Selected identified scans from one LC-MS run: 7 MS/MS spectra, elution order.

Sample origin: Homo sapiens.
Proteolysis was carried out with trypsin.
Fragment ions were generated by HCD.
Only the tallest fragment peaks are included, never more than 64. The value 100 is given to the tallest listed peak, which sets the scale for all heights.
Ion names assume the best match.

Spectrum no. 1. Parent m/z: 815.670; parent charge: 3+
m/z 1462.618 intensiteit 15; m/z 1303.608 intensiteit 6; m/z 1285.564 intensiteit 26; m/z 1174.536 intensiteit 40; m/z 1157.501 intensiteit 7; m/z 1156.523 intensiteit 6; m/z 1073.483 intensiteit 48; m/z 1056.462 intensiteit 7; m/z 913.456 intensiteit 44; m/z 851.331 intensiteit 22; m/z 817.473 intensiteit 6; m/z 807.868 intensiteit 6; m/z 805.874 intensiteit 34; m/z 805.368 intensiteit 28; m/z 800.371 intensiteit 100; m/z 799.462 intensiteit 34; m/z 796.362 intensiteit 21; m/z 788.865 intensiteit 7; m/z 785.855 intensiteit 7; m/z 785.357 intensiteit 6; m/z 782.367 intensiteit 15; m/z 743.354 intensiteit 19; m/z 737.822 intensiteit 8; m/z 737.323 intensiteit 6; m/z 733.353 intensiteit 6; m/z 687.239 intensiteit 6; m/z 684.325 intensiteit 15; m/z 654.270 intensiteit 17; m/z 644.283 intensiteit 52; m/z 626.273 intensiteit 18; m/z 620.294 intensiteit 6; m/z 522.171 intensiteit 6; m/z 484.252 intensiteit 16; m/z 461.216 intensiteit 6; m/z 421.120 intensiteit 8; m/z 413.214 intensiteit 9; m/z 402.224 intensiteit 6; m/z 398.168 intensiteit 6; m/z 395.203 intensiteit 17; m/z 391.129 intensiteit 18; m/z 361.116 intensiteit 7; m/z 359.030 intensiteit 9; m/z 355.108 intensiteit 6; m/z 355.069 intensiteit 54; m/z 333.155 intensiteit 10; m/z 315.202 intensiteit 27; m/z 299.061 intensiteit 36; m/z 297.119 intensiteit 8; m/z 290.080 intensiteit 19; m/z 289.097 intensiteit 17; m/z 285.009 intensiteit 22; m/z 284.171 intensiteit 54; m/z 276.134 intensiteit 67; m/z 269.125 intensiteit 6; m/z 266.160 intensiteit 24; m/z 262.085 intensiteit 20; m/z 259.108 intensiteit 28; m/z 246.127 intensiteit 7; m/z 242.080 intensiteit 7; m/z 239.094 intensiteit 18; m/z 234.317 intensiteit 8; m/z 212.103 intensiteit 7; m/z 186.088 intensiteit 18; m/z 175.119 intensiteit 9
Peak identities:
- y2 +HK, 284.171
- y3 +E, 413.214
- y4 +A, 484.252
- y5 +C(+57.02), 644.283
- y6 +V, 743.354
- y7 +G, 800.371
- y8 +L, 913.456
- y9 +C(+57.02), 1073.483
- y10 +T, 1174.536
- y12 +C(+57.02)Q, 1462.618
- b2 +FQ, 276.134
- b3 +G, 333.155
- b4 +Q, 461.216
- b7 +TC(+57.02)E, 851.331
- y2-H2O, 266.160
- y3-H2O, 395.203
- y5-H2O, 626.273
- y7-H2O, 782.367
- y9-NH3, 1056.462
- y10-H2O, 1156.523
- y10-NH3, 1157.501
- y11-NH3, 1285.564
- b2-NH3, 259.108
- int. QG, 186.088
- int. TC(+57.02), 262.085
- int. C(+57.02)Q, 289.097
- int. C(+57.02)E, 290.080
- int. C(+57.02)AE, 361.116
- int. TC(+57.02)E, 391.129
- int. C(+57.02)EM, 421.120
- int. TC(+57.02)EM, 522.171
Suggested sequence: FQGQTC(+57.02)EMC(+57.02)QTC(+57.02)LGVC(+57.02)AEHK picked at isotope +1
Certainty: highly likely, 90%
Calculated monoisotopic mass: 2442.9847 Da
Observed mass: 2443.988 Da (M+1 peak)
Order not fixed by the main ion series: F1-Q2, T5-E7, C9-Q10, H19-K20

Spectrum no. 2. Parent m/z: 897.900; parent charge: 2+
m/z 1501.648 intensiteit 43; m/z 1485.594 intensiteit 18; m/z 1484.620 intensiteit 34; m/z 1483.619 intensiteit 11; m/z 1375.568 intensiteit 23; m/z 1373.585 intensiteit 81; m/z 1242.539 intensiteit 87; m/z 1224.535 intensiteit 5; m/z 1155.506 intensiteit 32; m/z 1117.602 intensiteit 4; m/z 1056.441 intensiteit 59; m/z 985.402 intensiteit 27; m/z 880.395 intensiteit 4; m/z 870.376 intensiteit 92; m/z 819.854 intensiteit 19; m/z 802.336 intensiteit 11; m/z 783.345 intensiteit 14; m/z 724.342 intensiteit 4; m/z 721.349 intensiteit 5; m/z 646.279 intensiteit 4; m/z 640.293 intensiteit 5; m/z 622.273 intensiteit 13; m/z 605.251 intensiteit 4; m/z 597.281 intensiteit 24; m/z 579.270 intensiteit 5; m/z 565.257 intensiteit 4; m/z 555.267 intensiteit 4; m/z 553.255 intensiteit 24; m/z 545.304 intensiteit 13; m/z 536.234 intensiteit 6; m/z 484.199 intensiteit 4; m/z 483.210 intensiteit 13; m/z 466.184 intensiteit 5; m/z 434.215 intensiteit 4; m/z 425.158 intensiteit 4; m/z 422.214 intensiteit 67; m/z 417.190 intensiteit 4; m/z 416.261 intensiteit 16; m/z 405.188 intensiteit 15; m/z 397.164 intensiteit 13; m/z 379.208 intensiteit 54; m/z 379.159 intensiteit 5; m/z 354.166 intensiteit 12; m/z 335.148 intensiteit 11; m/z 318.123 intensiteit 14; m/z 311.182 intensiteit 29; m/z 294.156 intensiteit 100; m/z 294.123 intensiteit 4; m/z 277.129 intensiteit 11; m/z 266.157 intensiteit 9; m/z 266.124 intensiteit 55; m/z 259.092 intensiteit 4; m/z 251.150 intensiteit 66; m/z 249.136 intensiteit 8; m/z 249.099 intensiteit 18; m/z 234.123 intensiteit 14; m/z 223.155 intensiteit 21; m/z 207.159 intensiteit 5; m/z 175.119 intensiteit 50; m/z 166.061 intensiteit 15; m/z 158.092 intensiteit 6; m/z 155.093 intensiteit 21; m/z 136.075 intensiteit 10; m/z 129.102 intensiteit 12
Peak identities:
- y1 +R, 175.119
- y2 +C(+57.02), 335.148
- y3 +V, 434.215
- y4 +Y, 597.281
- y6 +GE, 783.345
- y7 +S, 870.376
- y8 +D, 985.402
- y9 +A, 1056.441
- y10 +V, 1155.506
- y11 +S, 1242.539
- y12 +M, 1373.585
- y13 +Q, 1501.648
- y14 2+ +H, 819.854
- b2 +(+43.01)-LH, 294.156
- b3 +Q, 422.214
- b4 +M, 553.255
- b5 +S, 640.293
- y1-NH3, 158.092
- y2-NH3, 318.123
- y3-NH3, 417.190
- y4-H2O, 579.270
- y8-H2O 2+, 484.199
- y11-H2O, 1224.535
- y13-H2O, 1483.619
- y13-NH3, 1484.620
- b3-NH3, 405.188
- b5-H2O, 622.273
- b6-H2O, 721.349
- b14-NH3 2+, 802.336
- a1, 129.102
- int. HQ, 266.124
- int. HQM, 397.164
- Imm-Y, 136.075
Suggested sequence: (+43.01)-LHQMSVADSGEYVC(+57.02)R
Certainty: almost certain, 99%
Calculated monoisotopic mass: 1793.7825 Da
Observed mass: 1793.785 Da
Order not fixed by the main ion series: G10-E11

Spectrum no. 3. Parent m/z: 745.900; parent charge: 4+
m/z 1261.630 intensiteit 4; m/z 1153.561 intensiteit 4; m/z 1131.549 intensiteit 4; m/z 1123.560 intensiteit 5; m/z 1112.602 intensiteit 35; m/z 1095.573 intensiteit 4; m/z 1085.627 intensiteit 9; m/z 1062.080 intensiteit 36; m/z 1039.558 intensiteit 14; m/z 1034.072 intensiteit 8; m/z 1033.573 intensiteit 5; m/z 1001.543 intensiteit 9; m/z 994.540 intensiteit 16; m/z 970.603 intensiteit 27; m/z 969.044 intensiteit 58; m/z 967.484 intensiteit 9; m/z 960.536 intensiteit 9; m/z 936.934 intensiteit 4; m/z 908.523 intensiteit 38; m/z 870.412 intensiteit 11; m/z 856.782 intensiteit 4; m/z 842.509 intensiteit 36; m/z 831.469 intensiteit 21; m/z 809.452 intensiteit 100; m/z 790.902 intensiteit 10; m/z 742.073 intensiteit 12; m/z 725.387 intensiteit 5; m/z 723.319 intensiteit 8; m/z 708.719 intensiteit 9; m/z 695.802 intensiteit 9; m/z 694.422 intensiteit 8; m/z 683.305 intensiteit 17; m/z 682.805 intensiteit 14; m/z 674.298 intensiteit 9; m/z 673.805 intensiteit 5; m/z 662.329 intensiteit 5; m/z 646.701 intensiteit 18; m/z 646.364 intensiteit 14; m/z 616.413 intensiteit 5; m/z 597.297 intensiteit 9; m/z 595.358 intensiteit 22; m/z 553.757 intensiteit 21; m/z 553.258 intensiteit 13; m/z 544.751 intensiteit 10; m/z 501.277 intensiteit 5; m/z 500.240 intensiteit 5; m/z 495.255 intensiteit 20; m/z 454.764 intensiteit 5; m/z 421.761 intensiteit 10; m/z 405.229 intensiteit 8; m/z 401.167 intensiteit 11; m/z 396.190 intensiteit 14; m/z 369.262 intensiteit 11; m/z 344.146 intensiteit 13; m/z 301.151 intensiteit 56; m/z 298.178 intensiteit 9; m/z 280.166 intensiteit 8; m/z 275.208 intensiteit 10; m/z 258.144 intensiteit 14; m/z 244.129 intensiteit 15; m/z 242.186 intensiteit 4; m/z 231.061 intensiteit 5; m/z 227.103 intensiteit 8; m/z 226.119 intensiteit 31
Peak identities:
- y5, 616.413
- y7 +PE, 842.509
- y7 2+, 421.761
- y8 +K, 970.603
- y9 +D, 1085.627
- y16 2+, 969.044
- y16 3+, 646.364
- y17 2+ +E, 1033.573
- y18 2+ +G, 1062.080
- y19 2+ +T, 1112.602
- y19 3+, 742.073
- b2 +(+43.01)-TV, 244.129
- b3 +G, 301.151
- y16-NH3 2+, 960.536
- b2-H2O, 226.119
- int. IDD, 344.146
- int. GIDD, 401.167
- y16 3+ iso1, 646.701
- y17 2+ iso1, 1034.072
Suggested sequence: (+43.01)-TVGIDDLTGEPLIQREDDKPETVIKR
Certainty: highly likely, 90%
Calculated monoisotopic mass: 2979.5513 Da
Observed mass: 2979.571 Da
Order not fixed by the main ion series: T1-V2, I4-L7, P11-D17, P20-E21, T22-R26

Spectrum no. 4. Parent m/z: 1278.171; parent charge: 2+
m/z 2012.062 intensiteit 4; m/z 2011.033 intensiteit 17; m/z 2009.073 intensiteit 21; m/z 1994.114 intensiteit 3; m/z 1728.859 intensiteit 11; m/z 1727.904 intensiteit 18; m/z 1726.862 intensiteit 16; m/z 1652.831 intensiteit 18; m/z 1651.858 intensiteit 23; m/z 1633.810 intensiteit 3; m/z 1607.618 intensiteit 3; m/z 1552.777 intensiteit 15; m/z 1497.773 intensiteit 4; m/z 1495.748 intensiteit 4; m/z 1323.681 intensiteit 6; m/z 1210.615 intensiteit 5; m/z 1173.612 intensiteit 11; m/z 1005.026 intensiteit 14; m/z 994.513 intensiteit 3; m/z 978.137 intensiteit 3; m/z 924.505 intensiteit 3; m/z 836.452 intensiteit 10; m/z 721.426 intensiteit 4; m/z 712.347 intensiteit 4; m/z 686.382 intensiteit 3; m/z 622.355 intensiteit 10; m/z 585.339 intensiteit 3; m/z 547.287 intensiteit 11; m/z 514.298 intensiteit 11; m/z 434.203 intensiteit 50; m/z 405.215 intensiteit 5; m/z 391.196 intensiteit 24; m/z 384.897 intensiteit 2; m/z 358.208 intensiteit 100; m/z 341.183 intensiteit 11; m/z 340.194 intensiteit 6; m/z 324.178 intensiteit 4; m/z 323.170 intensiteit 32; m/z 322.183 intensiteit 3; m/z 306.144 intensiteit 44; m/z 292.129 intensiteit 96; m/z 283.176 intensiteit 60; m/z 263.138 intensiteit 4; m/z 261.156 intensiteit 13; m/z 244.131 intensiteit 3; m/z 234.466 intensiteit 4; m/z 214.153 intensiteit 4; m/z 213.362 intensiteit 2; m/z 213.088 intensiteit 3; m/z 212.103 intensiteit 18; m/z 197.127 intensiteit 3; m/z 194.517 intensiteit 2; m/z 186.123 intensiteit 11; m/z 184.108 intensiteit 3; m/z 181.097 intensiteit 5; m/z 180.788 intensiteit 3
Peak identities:
- y2 +NK, 261.156
- y3 +P, 358.208
- y5 +GV, 514.298
- y6 +A, 585.339
- y7 +T, 686.382
- y12, 1173.612
- y20, 2009.073
- y20 2+, 1005.026
- b2 +(+43.01)-VY, 306.144
- b3 +Q, 434.203
- b4 +I, 547.287
- y2-NH3, 244.131
- y3-NH3, 341.183
- int. PGK, 283.176
- int. YQI, 405.215
- int. PGKPEI, 622.355
Suggested sequence: (+43.01)-VYQIPGKPEIVDSASELTAGVPNK
Certainty: highly likely, 90%
Calculated monoisotopic mass: 2554.3279 Da
Observed mass: 2554.327 Da
Order not fixed by the main ion series: V1-Y2, P5-D12, S13-L17, G20-V21, N23-K24

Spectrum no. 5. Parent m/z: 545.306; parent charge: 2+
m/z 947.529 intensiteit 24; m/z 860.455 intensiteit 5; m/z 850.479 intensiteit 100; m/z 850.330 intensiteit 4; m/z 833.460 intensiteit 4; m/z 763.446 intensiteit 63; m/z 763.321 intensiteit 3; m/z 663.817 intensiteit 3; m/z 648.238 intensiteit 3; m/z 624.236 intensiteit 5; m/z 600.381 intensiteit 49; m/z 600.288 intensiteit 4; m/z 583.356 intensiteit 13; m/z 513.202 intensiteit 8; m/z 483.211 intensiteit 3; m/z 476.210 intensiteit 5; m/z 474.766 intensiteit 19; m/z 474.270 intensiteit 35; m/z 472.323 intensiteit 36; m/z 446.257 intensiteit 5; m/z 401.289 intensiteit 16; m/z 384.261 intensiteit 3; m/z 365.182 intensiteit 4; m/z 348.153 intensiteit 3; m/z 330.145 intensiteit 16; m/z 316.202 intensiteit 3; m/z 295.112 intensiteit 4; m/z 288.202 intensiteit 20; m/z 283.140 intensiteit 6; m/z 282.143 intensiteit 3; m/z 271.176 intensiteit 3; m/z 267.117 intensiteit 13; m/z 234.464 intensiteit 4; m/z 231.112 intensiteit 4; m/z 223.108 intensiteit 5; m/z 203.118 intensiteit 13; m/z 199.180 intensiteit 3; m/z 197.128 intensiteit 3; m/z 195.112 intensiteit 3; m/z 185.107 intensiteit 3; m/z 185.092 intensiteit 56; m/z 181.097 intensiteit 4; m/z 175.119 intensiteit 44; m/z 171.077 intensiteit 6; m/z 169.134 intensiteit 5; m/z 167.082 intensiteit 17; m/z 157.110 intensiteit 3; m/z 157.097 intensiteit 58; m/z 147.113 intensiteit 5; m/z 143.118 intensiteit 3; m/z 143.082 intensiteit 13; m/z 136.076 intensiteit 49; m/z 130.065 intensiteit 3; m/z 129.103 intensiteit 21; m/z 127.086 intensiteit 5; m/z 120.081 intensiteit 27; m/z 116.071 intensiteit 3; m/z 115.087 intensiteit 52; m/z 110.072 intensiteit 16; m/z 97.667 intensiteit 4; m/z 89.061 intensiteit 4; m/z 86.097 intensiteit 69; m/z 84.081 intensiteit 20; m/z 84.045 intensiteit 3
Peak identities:
- y1 +R, 175.119
- y2 +L, 288.202
- y3 +L, 401.289
- y4 +A, 472.323
- y5 +Q, 600.381
- y6 +Y, 763.446
- y7 +S, 850.479
- y8 +P, 947.529
- y8 2+, 474.270
- b1 +(+43.01)-V, 143.082
- y1-H2O, 157.110
- y2-NH3, 271.176
- y3-NH3, 384.261
- y5-NH3, 583.356
- y7-NH3, 833.460
- a1, 115.087
- int. PS-CO, 157.097
- int. PS-H2O, 167.082
- int. PS, 185.092
- int. PSY-H2O, 330.145
- int. PSY, 348.153
- Imm-Q-NH3, 84.045
- Imm-L/I, 86.097
- Imm-Y, 136.076
Suggested sequence: (+43.01)-VPSYQALLR
Certainty: almost certain, 99%
Calculated monoisotopic mass: 1088.5978 Da
Observed mass: 1088.597 Da
Order not fixed by the main ion series: none

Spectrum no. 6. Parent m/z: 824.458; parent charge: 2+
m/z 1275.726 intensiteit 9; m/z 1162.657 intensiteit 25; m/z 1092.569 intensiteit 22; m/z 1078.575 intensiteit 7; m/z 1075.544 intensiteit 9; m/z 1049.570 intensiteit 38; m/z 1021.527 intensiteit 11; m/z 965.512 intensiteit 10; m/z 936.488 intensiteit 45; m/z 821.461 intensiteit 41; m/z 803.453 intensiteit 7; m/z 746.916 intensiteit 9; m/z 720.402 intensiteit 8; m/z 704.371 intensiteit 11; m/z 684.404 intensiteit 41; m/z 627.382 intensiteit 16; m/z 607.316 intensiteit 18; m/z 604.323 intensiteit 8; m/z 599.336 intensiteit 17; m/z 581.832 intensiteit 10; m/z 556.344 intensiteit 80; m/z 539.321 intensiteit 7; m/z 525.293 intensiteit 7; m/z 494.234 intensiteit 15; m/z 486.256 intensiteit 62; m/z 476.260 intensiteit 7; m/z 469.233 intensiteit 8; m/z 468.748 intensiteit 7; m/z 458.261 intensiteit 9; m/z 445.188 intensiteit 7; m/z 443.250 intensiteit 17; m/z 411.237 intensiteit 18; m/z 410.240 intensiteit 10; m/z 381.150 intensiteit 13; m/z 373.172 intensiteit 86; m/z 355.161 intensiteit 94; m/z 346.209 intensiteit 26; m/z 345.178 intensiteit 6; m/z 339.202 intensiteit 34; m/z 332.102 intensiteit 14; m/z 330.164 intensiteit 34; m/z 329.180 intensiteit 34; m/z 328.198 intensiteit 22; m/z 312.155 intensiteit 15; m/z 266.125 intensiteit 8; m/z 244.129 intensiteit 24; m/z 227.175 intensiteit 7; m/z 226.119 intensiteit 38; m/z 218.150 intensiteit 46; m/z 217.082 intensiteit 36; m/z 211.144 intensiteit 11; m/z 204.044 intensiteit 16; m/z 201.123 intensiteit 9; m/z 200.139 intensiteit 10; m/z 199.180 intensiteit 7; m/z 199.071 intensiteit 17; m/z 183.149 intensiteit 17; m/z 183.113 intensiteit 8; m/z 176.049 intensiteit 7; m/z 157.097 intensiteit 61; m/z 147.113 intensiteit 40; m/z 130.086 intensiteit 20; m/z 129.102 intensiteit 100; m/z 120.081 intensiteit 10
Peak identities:
- y1 +K, 147.113
- y2 +A, 218.150
- y3 +Q, 346.209
- y5 +PI, 556.344
- y6 +A, 627.382
- y7 +G, 684.404
- y8 +H, 821.461
- y8 2+, 411.237
- y9 +D, 936.488
- y9 2+, 468.748
- y10 +L, 1049.570
- y10 2+, 525.293
- y11 +L, 1162.657
- y11 2+, 581.832
- b1 +(+43.01)-I, 157.097
- b2 +S, 244.129
- b3 +E, 373.172
- b4 +I, 486.256
- b5 +L, 599.336
- b9, 1021.527
- b10 +A, 1092.569
- y1-NH3, 130.086
- y2-H2O, 200.139
- y2-NH3, 201.123
- y3-H2O, 328.198
- y3-NH3, 329.180
- y5-NH3, 539.321
- b2-H2O, 226.119
- b3-H2O, 355.161
- a1, 129.102
- a3, 345.178
- a4, 458.261
- int. PI-CO, 183.149
- int. SE-H2O, 199.071
- int. IL-CO, 199.180
- int. PI, 211.144
- int. SE, 217.082
- int. IL, 227.175
- int. HGA, 266.125
- int. SEI-H2O, 312.155
- int. SEI, 330.164
- int. PIQ, 339.202
- int. DHGA, 381.150
- int. APIQ, 410.240
- int. SEIL, 443.250
Suggested sequence: (+43.01)-ISEILLDHGAPIQAK
Certainty: almost certain, 99%
Calculated monoisotopic mass: 1646.8992 Da
Observed mass: 1646.901 Da
Order not fixed by the main ion series: P11-I12

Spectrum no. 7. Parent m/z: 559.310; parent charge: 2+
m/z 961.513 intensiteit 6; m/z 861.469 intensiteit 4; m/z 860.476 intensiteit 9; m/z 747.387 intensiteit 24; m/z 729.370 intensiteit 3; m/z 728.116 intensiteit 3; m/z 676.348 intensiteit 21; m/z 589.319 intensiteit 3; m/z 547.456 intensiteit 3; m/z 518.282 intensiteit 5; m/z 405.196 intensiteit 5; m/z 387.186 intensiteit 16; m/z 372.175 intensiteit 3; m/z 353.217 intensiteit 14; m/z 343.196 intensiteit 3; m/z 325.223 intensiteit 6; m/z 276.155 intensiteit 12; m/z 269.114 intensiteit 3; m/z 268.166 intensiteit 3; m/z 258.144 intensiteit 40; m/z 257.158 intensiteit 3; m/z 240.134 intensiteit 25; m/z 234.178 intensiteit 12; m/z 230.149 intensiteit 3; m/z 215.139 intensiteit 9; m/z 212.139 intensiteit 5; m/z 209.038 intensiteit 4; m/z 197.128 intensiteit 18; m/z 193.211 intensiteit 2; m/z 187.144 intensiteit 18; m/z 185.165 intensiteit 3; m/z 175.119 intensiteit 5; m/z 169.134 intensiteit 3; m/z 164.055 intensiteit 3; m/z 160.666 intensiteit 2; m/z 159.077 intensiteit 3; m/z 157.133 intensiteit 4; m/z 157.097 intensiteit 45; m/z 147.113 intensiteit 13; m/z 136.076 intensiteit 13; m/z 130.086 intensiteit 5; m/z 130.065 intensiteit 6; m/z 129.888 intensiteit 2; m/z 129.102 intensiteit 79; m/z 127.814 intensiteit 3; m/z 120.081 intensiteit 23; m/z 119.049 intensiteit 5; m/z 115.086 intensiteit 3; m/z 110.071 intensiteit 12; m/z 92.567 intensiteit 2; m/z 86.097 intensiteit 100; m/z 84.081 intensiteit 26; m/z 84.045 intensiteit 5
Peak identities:
- y1 +K, 147.113
- y2 +E, 276.155
- y3 +E, 405.196
- y4 +L, 518.282
- y5 +A, 589.319
- y6 +S, 676.348
- y7 +A, 747.387
- y8 +L, 860.476
- y9 +T, 961.513
- b1 +(+43.01)-L, 157.097
- b2 +T, 258.144
- y1-NH3, 130.086
- y3-H2O, 387.186
- y7-H2O, 729.370
- b2-H2O, 240.134
- b3-H2O, 353.217
- a1, 129.102
- a2, 230.149
- int. AS, 159.077
- int. TL-CO, 187.144
- int. TL-H2O, 197.128
- int. TL, 215.139
- int. LASA, 343.196
- int. LEE, 372.175
- Imm-E-H2O, 84.045
- Imm-K-NH3, 84.081
- Imm-L/I, 86.097
Suggested sequence: (+43.01)-LTLASALEEK
Certainty: almost certain, 99%
Calculated monoisotopic mass: 1116.6027 Da
Observed mass: 1116.605 Da
Order not fixed by the main ion series: none